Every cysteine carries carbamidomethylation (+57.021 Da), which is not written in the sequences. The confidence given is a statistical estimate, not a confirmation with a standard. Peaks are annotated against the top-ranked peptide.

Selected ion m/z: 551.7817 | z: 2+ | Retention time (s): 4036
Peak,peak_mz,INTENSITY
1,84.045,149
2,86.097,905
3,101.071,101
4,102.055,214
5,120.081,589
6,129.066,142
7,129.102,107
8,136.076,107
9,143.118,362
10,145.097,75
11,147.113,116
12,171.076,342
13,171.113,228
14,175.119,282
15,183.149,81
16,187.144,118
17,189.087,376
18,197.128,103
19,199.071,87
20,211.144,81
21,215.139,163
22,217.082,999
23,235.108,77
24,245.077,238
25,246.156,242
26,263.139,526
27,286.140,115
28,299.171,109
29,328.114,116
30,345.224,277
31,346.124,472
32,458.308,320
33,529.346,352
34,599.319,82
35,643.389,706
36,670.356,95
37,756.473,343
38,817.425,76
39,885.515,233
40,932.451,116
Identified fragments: y1 = 147.113, y5 = 599.319, y6 = 670.356, y7 = 817.425, y8 = 932.451, b2 = 171.113, b3 = 286.140, y1-18 = 129.102, a2 = 143.118, immonium F = 120.081
Interpretation: VADFAFSFAK - 99%
PTMs: none
Formula: C54H75N11O14
Calculated mass: 1101.5495 Da
Precursor error: -0.6 ppm
Backbone bonds with an ion: 5 of 9
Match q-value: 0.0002
Protein match: Isocitrate dehydrogenase [NAD] subunit, mitochondrial (PLOB_00003843, A0ABN8Q9E7)
Protein positions: 315-324
Species: Porites lobata
Neutral mass: 1101.549 Da
Residues the ladder does not order: V1-A2, F6-A9

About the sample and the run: Taxonomy: Porites lobata. The sample: material: coral fragment; extract: host S9 post-mitochondrial protein fraction, tryptic digest. Digestion protease: trypsin. Fragmentation was carried out by HCD, with Q Exactive as the instrument.